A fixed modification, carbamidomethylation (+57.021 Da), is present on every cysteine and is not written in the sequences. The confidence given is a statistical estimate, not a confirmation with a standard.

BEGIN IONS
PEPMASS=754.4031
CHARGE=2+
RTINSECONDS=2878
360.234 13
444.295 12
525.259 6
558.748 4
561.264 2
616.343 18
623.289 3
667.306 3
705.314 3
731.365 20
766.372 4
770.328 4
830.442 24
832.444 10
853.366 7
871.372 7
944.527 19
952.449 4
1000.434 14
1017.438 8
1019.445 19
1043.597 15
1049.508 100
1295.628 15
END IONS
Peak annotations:
667.306	y5
766.372	y6
952.449	y7
1049.508	y8
525.259	y8^2
1295.628	y10
360.234	b3
Potential peptides:
  VLFVPWVETDFR | 99%
Molecular formula: C74H106N16O18; Calculated monoisotopic mass: 1506.7871 Da; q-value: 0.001; Residues the ladder does not order: V1-L2, E8-R12

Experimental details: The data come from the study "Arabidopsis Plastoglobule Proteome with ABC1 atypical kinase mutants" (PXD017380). Sample from Arabidopsis thaliana. Sample details: strain: Col-0; time: 2.5 weeks growth; medium: soil, 16 hour photoperiod. Digest: trypsin. Spectra from Q Exactive.